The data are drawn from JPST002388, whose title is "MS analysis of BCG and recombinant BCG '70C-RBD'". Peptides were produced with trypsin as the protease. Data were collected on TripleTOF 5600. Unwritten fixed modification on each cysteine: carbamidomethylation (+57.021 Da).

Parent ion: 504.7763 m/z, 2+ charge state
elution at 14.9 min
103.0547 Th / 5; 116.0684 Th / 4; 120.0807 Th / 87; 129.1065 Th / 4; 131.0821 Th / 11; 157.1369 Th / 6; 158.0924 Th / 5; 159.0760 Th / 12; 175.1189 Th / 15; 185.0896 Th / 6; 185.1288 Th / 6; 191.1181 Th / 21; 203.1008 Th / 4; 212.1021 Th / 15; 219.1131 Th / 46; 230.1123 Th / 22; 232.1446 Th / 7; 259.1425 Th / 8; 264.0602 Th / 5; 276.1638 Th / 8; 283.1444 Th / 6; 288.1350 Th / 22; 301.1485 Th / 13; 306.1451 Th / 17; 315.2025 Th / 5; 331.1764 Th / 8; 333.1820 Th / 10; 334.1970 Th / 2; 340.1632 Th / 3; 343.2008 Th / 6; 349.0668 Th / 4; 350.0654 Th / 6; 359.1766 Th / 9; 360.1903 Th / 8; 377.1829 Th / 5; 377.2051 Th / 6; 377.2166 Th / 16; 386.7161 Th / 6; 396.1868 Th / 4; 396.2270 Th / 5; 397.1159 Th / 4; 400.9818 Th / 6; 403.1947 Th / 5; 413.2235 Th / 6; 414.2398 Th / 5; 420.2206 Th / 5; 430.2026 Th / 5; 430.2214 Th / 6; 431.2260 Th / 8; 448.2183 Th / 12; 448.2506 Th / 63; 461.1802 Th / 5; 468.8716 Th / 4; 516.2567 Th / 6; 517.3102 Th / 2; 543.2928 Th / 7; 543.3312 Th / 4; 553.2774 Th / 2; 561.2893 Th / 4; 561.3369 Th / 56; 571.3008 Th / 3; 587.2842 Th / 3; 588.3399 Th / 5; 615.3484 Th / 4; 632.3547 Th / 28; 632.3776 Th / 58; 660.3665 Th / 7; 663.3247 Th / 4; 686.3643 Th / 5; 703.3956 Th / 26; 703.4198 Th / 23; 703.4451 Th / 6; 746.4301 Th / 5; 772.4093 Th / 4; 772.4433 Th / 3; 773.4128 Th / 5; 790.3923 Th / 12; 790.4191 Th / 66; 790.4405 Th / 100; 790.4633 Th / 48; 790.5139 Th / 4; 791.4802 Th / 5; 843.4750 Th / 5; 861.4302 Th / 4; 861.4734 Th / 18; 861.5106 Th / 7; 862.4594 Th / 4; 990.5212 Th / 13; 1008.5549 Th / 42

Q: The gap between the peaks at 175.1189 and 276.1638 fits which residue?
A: The two peaks differ by 101.0449; this matches threonine (T), residue mass 101.0477.

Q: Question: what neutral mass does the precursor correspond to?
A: Taking the proton mass 1.00728 off the m/z and then multiplying by 2 gives 1007.538 Da.

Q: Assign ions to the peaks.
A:
immonium F	120.08
int AS-CO	131.08
y1-NH3	158.09
int AS	159.08
y1	175.12
int AI	185.13
a2	191.12
int TT	203.10
int ASA-H2O	212.10
b2	219.11
int ASA	230.11
y2-NH3	259.14
y2	276.16
b3-H2O	288.14
int ASAA	301.15
b3	306.15
y7-H2O++	343.20
b4-H2O	359.18
y3-NH3	360.19
b4	377.18
y3	377.22
y8-H2O++	386.72
b5-H2O	430.20
y4-NH3	431.23
b5	448.22
y4	448.25
b6-H2O	543.29
y5-H2O	543.33
y5	561.34
y6-NH3	615.35
y6	632.38
y7	703.42
y8-H2O	772.44
y8-NH3	773.41
y8	790.44
y9-H2O	843.48
y9	861.47
p	1008.55

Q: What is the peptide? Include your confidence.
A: FASAAIATTR (high)

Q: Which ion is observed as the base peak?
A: m/z: 790.4405 | Ion: y8 | Description: the last 8 residues (SAAIATTR), charge 1+

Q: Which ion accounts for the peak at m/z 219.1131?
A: The ion b2 accounts for m/z 219.1131: the first 2 residues (FA), charge 1+.